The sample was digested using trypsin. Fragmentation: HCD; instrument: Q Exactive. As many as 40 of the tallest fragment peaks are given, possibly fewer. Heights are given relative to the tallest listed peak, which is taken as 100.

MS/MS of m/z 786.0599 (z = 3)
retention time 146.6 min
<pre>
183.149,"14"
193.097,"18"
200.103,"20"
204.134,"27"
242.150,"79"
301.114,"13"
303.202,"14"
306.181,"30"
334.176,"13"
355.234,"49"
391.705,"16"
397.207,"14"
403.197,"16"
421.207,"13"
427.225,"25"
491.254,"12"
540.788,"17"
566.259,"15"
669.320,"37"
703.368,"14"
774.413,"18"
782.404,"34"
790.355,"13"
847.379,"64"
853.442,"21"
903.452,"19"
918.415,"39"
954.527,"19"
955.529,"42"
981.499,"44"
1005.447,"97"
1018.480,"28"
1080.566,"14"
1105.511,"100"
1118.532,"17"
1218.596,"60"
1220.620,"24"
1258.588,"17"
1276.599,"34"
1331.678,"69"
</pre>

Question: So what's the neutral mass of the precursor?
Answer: First m/z − 1.00728, then × 3: 2355.158 Da.

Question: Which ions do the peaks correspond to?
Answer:
204.13 → y2
303.20 → y3
790.36 → y7
847.38 → y8
918.42 → y9
1005.45 → y10
1118.53 → y11
1276.60 → y13
397.21 → b4
669.32 → b7
782.40 → b8
853.44 → b9
981.50 → b10
1080.57 → b11
1258.59 → y13-18
1220.62 → b13-18
183.15 → a2
200.10 → int AQ

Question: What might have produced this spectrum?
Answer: PIADSNAIAQVGTISAGNDEEVGK
How sure: 99%

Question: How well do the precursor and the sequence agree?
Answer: The calculated m/z equals 786.0591; accordingly, the error equals +1.0 ppm.

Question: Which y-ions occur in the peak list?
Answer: y2, y3, y7, y8, y9, y10, y11 and y13.